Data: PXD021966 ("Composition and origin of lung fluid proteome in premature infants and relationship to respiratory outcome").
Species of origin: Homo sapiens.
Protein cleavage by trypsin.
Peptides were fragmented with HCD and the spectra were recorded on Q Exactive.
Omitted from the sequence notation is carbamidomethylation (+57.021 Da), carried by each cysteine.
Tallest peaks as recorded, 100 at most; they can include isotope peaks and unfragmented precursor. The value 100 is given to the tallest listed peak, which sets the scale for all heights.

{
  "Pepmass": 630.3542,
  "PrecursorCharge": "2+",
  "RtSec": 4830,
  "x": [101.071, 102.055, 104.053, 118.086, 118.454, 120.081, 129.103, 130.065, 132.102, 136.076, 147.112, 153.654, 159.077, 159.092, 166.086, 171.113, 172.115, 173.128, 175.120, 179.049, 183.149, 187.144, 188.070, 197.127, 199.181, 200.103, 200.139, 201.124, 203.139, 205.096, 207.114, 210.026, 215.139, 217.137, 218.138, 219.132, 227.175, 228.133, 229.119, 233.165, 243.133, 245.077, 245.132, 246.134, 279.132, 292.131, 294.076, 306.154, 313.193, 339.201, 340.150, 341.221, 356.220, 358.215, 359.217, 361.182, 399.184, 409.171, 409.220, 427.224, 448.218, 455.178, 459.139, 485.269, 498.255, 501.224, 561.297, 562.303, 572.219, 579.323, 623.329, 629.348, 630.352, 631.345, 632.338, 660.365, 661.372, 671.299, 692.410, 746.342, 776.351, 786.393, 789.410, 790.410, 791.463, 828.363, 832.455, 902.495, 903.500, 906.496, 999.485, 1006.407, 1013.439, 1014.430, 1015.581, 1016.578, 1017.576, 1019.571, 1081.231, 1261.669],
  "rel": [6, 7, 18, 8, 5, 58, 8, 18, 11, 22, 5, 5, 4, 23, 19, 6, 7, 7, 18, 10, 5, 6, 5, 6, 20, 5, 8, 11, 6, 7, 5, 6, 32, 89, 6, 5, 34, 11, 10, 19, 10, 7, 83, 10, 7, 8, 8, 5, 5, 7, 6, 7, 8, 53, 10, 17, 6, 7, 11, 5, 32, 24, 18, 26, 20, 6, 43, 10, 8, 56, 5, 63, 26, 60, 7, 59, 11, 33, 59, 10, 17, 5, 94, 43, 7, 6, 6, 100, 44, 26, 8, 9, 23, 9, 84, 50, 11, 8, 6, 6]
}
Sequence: MLLLEVISGER - 0.99
Chemical formula: C55H98N14O17S; Matched intensity: 53%; Neutral mass: 1258.694 Da; Stretches of unproven order: M1-L2, G9-E10
Matched peaks:
175.120 y1+
361.182 y3+
448.218 y4+
561.297 y5+
660.365 y6+
789.410 y7+
902.495 y8+
1015.581 y9+
245.132 b2+
358.215 b3+
217.137 a2+
630.352 prec++
173.128 int(IS-CO)
199.181 int(LL-CO)
201.124 int(IS)
215.139 int(LE-CO)
227.175 int(LL)
229.119 int(EV)
243.133 int(LE)
356.220 int(LLE)
102.055 immonium E
104.053 immonium M
218.138 a2+ isotope
246.134 b2+ isotope
359.217 b3+ isotope
562.303 y5+ isotope
661.372 y6+ isotope
790.410 y7+ isotope
903.500 y8+ isotope
1016.578 y9+ isotope
1017.576 y9+ 2nd isotope